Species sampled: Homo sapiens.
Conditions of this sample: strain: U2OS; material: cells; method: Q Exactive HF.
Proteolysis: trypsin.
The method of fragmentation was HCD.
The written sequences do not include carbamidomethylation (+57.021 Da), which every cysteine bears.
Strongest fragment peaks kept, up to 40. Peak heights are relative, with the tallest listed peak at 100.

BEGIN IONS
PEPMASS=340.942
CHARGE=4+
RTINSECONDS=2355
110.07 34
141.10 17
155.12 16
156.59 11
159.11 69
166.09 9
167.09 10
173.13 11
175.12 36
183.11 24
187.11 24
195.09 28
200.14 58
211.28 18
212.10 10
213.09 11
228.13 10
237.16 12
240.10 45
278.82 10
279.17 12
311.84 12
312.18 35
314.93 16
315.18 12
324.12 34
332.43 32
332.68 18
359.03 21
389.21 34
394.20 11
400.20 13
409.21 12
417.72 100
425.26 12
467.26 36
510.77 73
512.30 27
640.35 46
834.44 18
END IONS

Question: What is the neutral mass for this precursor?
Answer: 1359.739 Da, which is the difference m/z − 1.00728 multiplied by 4.

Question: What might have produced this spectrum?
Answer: NLLSVGHQSLHR
ID confidence: almost certain

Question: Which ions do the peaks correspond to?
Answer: 417.72 y7++; 510.77 y9++; 159.11 int SV-CO; 200.14 a2; 640.35 y5; 467.26 y8++; 175.12 y1; 312.18 y2; 110.07 immonium H; 389.21 y6++; 195.09 int GH; 512.30 y4; 187.11 int SV; 834.44 y7; 311.84 y8+++; 425.26 y3; 409.21 y7-NH3++; 156.59 y2++; 228.13 b2; 167.09 int GH-CO; 278.82 y7+++

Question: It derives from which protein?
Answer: Zinc finger protein 225 (ZNF225, Q9UK10), residues 43 to 54.

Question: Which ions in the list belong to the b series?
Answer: b2.

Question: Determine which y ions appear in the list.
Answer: y1, y2, y3, y4, y5, y6, y7, y8 and y9.

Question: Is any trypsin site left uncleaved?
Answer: None present.